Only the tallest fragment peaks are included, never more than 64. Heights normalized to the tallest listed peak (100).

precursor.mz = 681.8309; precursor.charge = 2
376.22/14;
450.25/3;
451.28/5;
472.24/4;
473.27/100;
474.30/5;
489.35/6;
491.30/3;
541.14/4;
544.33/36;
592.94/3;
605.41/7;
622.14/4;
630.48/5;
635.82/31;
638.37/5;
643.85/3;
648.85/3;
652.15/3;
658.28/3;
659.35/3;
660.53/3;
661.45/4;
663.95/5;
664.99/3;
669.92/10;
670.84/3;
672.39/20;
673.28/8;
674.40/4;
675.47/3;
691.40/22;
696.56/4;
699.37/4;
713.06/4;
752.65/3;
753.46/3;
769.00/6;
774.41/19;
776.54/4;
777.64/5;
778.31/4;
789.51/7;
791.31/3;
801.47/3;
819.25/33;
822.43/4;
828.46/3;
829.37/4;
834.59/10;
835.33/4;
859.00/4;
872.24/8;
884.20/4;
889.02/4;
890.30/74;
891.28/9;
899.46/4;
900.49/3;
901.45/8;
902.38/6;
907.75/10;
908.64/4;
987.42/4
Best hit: DYFDMFAPK[TMT6plex] (fairly confident, 95%)
Theoretical neutral mass: 1361.6529 Da | Error: -4.1 ppm | Backbone bonds with an ion: 5 of 8 | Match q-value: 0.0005 | Taxon: Homo sapiens
Ions assigned:
376.22/14 y1;
450.25/3 unassigned;
451.28/5 unassigned;
472.24/4 unassigned;
473.27/100 y2;
474.30/5 y2 iso1;
489.35/6 unassigned;
491.30/3 unassigned;
541.14/4 b4;
544.33/36 y3;
592.94/3 unassigned;
605.41/7 unassigned;
622.14/4 unassigned;
630.48/5 unassigned;
635.82/31 unassigned;
638.37/5 unassigned;
643.85/3 unassigned;
648.85/3 unassigned;
652.15/3 unassigned;
658.28/3 unassigned;
659.35/3 unassigned;
660.53/3 unassigned;
661.45/4 unassigned;
663.95/5 unassigned;
664.99/3 unassigned;
669.92/10 unassigned;
670.84/3 unassigned;
672.39/20 unassigned;
673.28/8 unassigned;
674.40/4 unassigned;
675.47/3 unassigned;
691.40/22 y4;
696.56/4 unassigned;
699.37/4 unassigned;
713.06/4 unassigned;
752.65/3 unassigned;
753.46/3 unassigned;
769.00/6 unassigned;
774.41/19 unassigned;
776.54/4 unassigned;
777.64/5 unassigned;
778.31/4 unassigned;
789.51/7 unassigned;
791.31/3 a6;
801.47/3 unassigned;
819.25/33 b6;
822.43/4 y5;
828.46/3 unassigned;
829.37/4 unassigned;
834.59/10 unassigned;
835.33/4 unassigned;
859.00/4 unassigned;
872.24/8 b7-H2O;
884.20/4 unassigned;
889.02/4 unassigned;
890.30/74 b7;
891.28/9 b7 iso1;
899.46/4 unassigned;
900.49/3 unassigned;
901.45/8 unassigned;
902.38/6 unassigned;
907.75/10 unassigned;
908.64/4 unassigned;
987.42/4 b8

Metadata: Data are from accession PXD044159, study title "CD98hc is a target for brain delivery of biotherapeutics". The biological source of the sample is Homo sapiens. Proteins were cut into peptides with trypsin. The mass spectrometer used was Orbitrap Fusion, with CID as the fragmentation method. Low-resolution MS/MS; allow 0.5 m/z on fragment masses.